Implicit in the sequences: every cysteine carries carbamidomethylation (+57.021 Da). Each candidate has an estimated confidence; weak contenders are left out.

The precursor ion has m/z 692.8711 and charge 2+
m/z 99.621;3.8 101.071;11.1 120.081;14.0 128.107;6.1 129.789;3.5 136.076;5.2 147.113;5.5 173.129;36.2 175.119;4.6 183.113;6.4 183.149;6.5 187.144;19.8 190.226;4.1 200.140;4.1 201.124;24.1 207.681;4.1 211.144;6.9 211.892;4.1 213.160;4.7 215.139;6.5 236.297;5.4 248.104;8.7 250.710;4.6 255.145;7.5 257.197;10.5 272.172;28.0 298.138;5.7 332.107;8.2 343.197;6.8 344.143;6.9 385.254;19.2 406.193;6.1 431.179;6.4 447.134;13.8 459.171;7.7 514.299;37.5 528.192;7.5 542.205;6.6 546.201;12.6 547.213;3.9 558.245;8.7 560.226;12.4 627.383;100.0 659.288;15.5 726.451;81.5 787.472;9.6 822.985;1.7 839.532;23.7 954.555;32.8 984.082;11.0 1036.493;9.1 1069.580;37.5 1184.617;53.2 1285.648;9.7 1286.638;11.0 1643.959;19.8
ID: VTDDDLVIEIPR, 0.99
Molecular formula: C60H101N15O22; Theoretical neutral mass: 1383.7246 Da; Mass error: +2.2 ppm; Matched intensity: 73%; Cleavages seen: 11 of 11; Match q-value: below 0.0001; Observed mass: 1383.728 Da; Order not fixed by the main ion series: none
Explained peaks: 173.129 = a2, 175.119 = y1, 183.113 = b2-H2O, 183.149 = IP-CO internal, 201.124 = b2, 211.144 = IP internal, 213.160 = LV internal, 255.145 = y2-NH3, 272.172 = y2, 298.138 = b3-H2O, 332.107 = TDD internal, 344.143 = DDL internal, 385.254 = y3, 431.179 = b4, 447.134 = TDDD internal, 459.171 = DDDL internal, 514.299 = y4, 528.192 = b5-H2O, 546.201 = b5, 627.383 = y5, 659.288 = b6, 726.451 = y6, 839.532 = y7, 954.555 = y8, 1069.580 = y9, 1184.617 = y10, 1285.648 = y11

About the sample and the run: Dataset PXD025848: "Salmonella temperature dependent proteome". The sample analysed here came from Salmonella enterica subsp. enterica serovar Typhimurium str. 14028S. Conditions of this sample: strain: 14028s (NCTC 12023); genotype: wild type; material: whole cell lysate; treatment: growth temperature 20 °C; medium: LB medium. The digest was prepared with trypsin. Run on Q Exactive.